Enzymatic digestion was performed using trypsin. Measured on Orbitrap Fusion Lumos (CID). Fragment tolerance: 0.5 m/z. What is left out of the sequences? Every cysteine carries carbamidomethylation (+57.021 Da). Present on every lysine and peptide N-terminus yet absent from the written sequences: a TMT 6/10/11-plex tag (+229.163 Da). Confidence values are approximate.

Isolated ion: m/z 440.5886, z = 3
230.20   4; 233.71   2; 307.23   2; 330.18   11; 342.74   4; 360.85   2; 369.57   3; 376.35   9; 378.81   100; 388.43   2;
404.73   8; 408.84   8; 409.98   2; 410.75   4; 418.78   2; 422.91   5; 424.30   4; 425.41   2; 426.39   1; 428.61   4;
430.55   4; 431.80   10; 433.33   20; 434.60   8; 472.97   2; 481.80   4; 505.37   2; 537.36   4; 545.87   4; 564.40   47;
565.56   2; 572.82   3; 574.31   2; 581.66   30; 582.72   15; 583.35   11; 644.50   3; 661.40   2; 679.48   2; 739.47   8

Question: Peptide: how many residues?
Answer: Its length is 8 residues.

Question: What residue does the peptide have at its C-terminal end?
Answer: K, lysine.

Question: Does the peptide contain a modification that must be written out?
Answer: The answer is no.

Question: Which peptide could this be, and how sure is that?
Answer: RPASDMGK (confidence 99%)

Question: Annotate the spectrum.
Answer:
376.35 y1
433.33 y2
564.40 y3
378.81 b5++
661.40 y4-H2O
537.36 b3-NH3
739.47 b5-NH3
434.60 prec-H2O+++
565.56 y3 M+1

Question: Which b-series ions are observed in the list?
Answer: b5.

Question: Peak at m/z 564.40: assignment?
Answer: m/z 564.40, ion y3, the last 3 residues (MGK), charge 1+.

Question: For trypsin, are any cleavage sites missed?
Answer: None present.